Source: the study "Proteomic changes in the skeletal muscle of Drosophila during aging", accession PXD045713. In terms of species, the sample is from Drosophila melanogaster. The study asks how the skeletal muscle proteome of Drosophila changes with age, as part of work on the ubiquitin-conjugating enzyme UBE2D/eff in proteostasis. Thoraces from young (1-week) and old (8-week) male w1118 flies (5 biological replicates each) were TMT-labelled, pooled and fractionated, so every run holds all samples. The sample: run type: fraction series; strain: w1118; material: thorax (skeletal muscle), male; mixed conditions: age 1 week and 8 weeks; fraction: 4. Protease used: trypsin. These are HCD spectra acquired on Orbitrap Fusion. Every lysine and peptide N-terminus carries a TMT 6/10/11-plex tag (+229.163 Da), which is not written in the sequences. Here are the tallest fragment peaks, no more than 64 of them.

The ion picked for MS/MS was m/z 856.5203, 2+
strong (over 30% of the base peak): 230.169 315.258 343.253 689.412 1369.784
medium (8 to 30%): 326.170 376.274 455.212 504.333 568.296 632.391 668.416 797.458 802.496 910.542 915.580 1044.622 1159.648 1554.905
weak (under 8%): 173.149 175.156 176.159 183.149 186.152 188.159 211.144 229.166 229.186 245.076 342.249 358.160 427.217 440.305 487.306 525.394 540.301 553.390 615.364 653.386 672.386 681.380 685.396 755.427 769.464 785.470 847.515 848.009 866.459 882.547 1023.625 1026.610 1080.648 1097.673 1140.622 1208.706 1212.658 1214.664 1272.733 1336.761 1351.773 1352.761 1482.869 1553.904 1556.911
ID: LPLDELLGQQK (99%)
Mass error: -1.5 ppm; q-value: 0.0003; Protein's organism: Drosophila melanogaster; Observed mass: 1711.026 Da
Matched peaks:
* 376.274 = y1 +K
* 504.333 = y2 +Q
* 632.391 = y3 +Q
* 689.412 = y4 +G
* 802.496 = y5 +L
* 915.580 = y6 +L
* 1044.622 = y7 +E
* 1159.648 = y8 +D
* 1272.733 = y9 +L
* 1369.784 = y10 +P
* 685.396 = y10^2
* 343.253 = b1 +L
* 440.305 = b2 +P
* 553.390 = b3 +L
* 668.416 = b4 +D
* 797.458 = b5 +E
* 910.542 = b6 +L
* 1023.625 = b7 +L
* 1080.648 = b8 +G
* 1208.706 = b9 +Q
* 1336.761 = b10 +Q
* 487.306 = y2-NH3
* 615.364 = y3-NH3
* 672.386 = y4-NH3
* 785.470 = y5-NH3
* 1026.610 = y7-H2O
* 1351.773 = y10-H2O
* 1352.761 = y10-NH3
* 315.258 = a1
* 525.394 = a3
* 769.464 = a5
* 882.547 = a6
* 847.515 = precursor-H2O^2
* 848.009 = precursor-NH3^2
* 183.149 = internal-PL-CO
* 211.144 = internal-PL
* 245.076 = internal-DE
* 326.170 = internal-PLD
* 358.160 = internal-LDE
* 455.212 = internal-PLDE
* 568.296 = internal-PLDEL
* 681.380 = internal-PLDELL
* 230.169 = whole tag